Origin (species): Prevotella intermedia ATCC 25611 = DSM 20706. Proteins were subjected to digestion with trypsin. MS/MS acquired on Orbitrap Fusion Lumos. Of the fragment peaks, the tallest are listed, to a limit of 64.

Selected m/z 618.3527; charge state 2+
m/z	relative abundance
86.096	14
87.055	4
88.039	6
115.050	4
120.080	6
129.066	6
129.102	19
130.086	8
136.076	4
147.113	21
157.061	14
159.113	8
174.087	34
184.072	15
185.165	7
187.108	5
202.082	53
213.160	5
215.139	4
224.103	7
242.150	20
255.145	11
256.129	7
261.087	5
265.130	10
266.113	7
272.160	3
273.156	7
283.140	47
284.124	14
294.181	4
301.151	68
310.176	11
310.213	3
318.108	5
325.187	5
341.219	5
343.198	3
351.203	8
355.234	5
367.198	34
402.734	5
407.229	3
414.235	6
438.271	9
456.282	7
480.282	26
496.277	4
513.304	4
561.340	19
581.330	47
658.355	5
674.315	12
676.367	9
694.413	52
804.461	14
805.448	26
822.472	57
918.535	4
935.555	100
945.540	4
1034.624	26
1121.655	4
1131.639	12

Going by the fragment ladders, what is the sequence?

In neutral form, the 2+ precursor at m/z 618.3527 has a mass of 1234.691 Da.

y-ion series, C-terminus onward, starting at 19.018 (water plus a proton):
y1 147.113: +128.095 = K
y2 310.176: +163.063 = Y
y3 367.198: +57.022 = G
y4 480.282: +113.084 = L/I
y5 581.330: +101.048 = T
y6 694.413: +113.083 = L/I
y7 822.472: +128.059 = Q
y8 935.555: +113.083 = L/I
y9 1034.624: +99.069 = V
y10 1121.655: +87.031 = S
From the final y ion to the full peptide (MH+): 114.04 = N

With a proton (1.007) as the starting point, the b ladder from the N-terminus reads:
b2 202.082: +201.075 = a mass that would fit N + S
b3 301.151: +99.069 = V
b4 414.235: +113.084 = L/I

The matched peptide is NSVLQITLGYK, calculated mass 1234.692 Da. The steps do not tell L from I, so the letters chosen there are not shown by the ladders.

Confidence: confident, 99%
Ions assigned:
y1: 147.113
y2: 310.176
y3: 367.198
y4: 480.282
y5: 581.330
y6: 694.413
y7: 822.472
y8: 935.555
y9: 1034.624
y10: 1121.655
b2: 202.082
b3: 301.151
b4: 414.235
y1-H2O: 129.102
y1-NH3: 130.086
y7-H2O: 804.461
y7-NH3: 805.448
y7-H2O^2: 402.734
y8-NH3: 918.535
b2-H2O: 184.072
b3-H2O: 283.140
b3-NH3: 284.124
a1: 87.055
a2: 174.087
a3: 273.156
SV-CO internal: 159.113
VL-CO internal: 185.165
SV internal: 187.108
VL internal: 213.160
IT internal: 215.139
LQ internal: 242.150
TLG internal: 272.160
QIT-H2O internal: 325.187
VLQ internal: 341.219
QIT internal: 343.198
LQI internal: 355.234
LQIT internal: 456.282
Imm-L/I: 86.096
Imm-Y: 136.076